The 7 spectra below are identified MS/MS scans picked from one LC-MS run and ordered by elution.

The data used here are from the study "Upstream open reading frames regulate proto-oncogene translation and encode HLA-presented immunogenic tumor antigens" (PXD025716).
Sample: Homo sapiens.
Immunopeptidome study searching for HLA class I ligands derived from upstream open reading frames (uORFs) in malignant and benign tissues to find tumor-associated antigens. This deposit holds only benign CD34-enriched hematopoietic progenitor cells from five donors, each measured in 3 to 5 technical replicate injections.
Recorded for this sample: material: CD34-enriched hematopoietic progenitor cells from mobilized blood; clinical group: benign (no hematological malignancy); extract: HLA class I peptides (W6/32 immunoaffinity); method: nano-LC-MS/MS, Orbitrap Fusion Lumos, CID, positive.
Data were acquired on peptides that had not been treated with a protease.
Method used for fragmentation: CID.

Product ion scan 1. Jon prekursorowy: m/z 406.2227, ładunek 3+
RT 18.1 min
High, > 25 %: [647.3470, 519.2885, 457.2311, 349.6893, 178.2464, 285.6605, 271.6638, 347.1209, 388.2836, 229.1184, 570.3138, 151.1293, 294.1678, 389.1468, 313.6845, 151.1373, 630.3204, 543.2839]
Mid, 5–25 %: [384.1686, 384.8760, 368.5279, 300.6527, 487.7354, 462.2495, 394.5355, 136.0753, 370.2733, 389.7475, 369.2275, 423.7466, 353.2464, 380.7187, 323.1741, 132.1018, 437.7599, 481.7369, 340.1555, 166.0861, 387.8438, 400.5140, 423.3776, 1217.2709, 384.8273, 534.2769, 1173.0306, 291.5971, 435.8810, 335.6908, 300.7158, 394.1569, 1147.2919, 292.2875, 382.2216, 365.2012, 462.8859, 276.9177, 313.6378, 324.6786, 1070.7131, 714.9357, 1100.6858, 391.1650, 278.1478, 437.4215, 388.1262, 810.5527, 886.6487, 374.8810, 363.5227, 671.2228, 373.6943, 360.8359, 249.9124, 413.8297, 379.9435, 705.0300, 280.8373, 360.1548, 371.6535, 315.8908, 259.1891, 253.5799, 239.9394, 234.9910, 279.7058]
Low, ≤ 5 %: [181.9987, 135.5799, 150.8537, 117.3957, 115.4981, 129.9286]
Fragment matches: 132.1018: y1, 519.2885: y5, 647.3470: y6, 380.7187: y7++, 462.2495: y8++, 294.1678: b2, 457.2311: b3, 229.1184: b3++, 570.3138: b4, 285.6605: b4++, 349.6893: b5++, 543.2839: b9++, 630.3204: y6-NH3, 534.2769: b9-H2O++, 136.0753: immonium Y
Proposed peptides: {"RHYLQGRSSI": "firm, 99%"}

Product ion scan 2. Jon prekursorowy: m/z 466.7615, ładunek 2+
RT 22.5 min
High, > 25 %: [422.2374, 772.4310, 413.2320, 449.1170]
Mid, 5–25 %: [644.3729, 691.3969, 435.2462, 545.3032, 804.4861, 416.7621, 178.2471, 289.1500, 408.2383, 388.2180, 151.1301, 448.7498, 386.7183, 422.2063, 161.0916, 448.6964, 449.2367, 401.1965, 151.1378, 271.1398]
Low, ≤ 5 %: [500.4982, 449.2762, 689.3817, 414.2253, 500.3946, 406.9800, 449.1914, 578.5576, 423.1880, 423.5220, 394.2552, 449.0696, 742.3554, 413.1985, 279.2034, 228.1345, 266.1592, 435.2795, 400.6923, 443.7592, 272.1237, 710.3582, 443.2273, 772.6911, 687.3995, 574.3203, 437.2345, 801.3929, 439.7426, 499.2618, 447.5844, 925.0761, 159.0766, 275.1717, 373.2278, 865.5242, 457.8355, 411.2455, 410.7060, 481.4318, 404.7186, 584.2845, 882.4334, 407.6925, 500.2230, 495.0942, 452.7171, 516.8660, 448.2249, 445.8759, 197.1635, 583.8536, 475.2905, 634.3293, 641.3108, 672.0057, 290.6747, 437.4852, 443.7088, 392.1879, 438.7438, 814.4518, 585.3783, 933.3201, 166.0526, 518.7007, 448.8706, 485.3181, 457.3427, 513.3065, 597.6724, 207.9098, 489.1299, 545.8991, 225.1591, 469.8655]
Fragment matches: 161.0916: y2, 289.1500: y3, 388.2180: y4, 689.3817: y7, 545.3032: b5, 644.3729: b6, 772.4310: b7, 386.7183: b7++, 422.2374: b8++, 271.1398: y3-H2O, 272.1237: y3-NH3, 413.2320: b8-H2O++, 228.1345: internal VQ
Proposed peptides: {"SRTSIVQAA": "firm, 99%"}

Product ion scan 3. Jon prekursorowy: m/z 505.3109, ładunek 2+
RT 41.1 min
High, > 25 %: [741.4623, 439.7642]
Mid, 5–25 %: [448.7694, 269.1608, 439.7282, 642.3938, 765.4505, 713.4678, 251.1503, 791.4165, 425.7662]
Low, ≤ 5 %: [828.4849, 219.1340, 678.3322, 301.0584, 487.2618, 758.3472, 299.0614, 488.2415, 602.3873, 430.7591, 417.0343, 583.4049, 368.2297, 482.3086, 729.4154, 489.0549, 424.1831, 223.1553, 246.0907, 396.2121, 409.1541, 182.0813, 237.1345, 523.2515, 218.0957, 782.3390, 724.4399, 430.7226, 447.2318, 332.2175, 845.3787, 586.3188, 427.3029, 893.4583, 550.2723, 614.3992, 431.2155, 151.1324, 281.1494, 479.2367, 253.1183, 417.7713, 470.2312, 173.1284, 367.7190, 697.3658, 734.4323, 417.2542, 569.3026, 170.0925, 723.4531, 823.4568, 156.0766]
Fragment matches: 269.1608: y2, 368.2297: y3, 642.3938: b6, 741.4623: b7, 439.7642: b8++, 251.1503: y2-H2O, 723.4531: b7-H2O, 724.4399: b7-NH3, 430.7591: b8-H2O++, 614.3992: a6, 713.4678: a7, 237.1345: internal VH
Proposed peptides: {"RLASTLVHL": "good, 90%"}

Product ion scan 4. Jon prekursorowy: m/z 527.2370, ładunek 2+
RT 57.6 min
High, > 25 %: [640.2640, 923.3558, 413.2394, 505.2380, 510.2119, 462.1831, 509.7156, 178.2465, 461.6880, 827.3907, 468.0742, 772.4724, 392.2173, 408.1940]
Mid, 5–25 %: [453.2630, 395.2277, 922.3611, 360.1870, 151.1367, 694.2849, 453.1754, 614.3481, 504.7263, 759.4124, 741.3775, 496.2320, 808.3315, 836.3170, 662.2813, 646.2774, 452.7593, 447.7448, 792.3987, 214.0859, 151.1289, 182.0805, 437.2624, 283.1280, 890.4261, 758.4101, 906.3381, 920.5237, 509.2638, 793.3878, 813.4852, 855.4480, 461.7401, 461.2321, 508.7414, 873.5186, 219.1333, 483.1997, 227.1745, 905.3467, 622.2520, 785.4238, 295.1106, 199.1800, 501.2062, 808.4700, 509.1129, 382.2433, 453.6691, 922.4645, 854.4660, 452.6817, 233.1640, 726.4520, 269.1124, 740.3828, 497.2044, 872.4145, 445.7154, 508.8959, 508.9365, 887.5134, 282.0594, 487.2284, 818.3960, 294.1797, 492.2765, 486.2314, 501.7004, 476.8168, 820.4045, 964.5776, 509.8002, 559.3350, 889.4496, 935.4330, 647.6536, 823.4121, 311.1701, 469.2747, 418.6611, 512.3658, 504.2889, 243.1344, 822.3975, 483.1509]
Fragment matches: 360.1870: y3, 646.2774: y6, 295.1106: b2, 408.1940: b3, 694.2849: b6, 808.3315: b7, 905.3467: b8-NH3
Proposed peptides: {"FM[Oxidation]LDGNNNL": "good, 90%"}

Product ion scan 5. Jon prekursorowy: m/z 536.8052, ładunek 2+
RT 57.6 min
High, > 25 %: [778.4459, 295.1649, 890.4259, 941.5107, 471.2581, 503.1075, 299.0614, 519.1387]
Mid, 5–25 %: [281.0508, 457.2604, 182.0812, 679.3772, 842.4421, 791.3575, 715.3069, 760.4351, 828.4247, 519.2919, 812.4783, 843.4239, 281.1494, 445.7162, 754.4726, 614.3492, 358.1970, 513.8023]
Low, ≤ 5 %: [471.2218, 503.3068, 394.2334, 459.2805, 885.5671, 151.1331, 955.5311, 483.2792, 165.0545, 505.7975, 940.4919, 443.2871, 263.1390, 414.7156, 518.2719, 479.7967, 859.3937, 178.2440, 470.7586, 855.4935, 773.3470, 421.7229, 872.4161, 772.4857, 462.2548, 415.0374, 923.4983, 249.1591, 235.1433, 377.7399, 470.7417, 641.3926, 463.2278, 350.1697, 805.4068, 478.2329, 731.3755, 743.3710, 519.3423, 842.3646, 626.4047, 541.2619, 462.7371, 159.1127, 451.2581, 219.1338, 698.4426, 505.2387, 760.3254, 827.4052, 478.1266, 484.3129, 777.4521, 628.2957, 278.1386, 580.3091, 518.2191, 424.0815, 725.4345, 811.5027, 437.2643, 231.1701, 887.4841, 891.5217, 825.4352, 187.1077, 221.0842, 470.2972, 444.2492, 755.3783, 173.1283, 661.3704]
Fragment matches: 295.1649: y2, 394.2334: y3, 580.3091: b5, 679.3772: b6, 778.4459: b7, 941.5107: b8, 471.2581: b8++, 828.4247: y7-H2O, 414.7156: y7-H2O++, 661.3704: b6-H2O, 760.4351: b7-H2O, 923.4983: b8-H2O, 462.2548: b8-H2O++
Proposed peptides: {"ILHTDVVYL": "firm, 99%"}
Further peaks fit a co-eluting peptide: NPTDISYVY [z=2] - 182.0812: y1, 281.1494: y2, 541.2619: b5, 628.2957: b6, 791.3575: b7, 890.4259: b8

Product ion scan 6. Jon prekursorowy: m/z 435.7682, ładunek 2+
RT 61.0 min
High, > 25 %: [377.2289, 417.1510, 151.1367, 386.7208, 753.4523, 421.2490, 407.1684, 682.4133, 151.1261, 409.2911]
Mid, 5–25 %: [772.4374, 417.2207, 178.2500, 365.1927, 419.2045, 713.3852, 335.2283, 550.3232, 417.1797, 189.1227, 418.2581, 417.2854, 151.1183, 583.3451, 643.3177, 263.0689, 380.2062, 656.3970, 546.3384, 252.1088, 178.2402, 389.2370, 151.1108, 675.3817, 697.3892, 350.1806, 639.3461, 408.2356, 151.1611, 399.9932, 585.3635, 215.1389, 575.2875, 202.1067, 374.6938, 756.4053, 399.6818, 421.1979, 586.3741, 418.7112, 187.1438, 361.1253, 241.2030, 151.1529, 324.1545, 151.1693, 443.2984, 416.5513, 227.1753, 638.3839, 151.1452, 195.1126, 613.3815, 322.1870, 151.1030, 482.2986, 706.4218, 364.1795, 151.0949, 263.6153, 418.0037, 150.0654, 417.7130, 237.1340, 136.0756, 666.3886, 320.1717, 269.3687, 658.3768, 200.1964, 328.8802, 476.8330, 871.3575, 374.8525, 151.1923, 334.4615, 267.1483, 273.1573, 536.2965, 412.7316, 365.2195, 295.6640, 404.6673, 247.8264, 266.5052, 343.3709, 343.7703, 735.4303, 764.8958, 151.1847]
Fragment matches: 189.1227: y2, 389.2370: y4, 585.3635: y6, 656.3970: y7, 215.1389: b2, 482.2986: b5, 583.3451: b6, 682.4133: b7, 753.4523: b8, 638.3839: y7-H2O, 365.2195: b4-H2O, 735.4303: b8-H2O, 187.1438: a2
Proposed peptides: {"TIAPVTVAV": "good, 85%"}

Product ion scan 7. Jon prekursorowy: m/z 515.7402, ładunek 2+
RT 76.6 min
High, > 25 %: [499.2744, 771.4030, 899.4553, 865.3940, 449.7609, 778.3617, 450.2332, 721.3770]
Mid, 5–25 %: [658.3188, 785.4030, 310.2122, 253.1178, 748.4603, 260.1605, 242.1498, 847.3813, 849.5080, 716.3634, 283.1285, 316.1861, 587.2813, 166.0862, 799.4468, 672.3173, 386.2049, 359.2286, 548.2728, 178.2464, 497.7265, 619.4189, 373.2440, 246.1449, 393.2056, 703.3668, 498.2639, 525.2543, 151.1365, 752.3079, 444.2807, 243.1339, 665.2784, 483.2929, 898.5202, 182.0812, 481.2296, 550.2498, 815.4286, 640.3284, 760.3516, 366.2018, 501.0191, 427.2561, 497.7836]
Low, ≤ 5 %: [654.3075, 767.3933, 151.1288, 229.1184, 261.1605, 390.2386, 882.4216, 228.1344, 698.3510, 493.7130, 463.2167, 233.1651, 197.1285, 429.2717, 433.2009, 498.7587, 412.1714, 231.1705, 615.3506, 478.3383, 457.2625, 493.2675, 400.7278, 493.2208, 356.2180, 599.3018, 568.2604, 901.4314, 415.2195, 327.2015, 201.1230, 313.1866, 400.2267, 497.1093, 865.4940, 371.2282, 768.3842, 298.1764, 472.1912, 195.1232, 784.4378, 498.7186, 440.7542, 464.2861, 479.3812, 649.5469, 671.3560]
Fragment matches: 166.0862: y1, 253.1178: y2, 366.2018: y3, 481.2296: y4, 568.2604: y5, 261.1605: b2, 463.2167: b4, 550.2498: b5, 665.2784: b6, 778.3617: b7, 865.3940: b8, 752.3079: y7-H2O, 760.3516: b7-H2O, 847.3813: b8-H2O, 233.1651: a2
Proposed peptides: {"IFDSSDLSF": "firm, 99%"}
Further peaks fit a co-eluting peptide: LPVPVLETY [z=2] - 182.0812: y1, 283.1285: y2, 310.2122: b3, 412.1714: y3, 525.2543: y4, 619.4189: b6, 721.3770: y6, 748.4603: b7, 849.5080: b8